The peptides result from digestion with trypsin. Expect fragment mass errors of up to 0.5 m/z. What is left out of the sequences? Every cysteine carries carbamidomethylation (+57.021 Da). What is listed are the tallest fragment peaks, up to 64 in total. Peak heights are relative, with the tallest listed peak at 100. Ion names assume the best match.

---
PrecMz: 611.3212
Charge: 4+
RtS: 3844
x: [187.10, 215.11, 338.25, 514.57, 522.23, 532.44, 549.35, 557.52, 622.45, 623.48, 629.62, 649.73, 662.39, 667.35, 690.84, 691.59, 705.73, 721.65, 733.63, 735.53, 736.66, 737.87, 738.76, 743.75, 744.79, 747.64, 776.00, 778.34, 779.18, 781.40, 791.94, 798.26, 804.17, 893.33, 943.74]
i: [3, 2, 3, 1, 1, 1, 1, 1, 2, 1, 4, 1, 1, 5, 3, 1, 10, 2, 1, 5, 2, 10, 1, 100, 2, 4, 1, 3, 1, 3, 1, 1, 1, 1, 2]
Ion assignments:
- 622.45: y5
- 735.53: y6 +L
- 629.62: y17³⁺
- 667.35: y18³⁺ +L
- 705.73: y19³⁺ +D
- 743.75: y20³⁺ +N
- 781.40: y21³⁺ +L
- 187.10: a2
- 737.87: y20-H2O³⁺ or y20-NH3³⁺
- 736.66: y6 isotope
Likeliest peptide: TLNDLTEDDKALAGHILFTAQR [99%]
Calculated monoisotopic mass: 2441.2551 Da; Backbone bonds with an ion: 7 of 21; Observed mass: 2441.256 Da; Order not shown by the fragments: T6-I16, F18-R22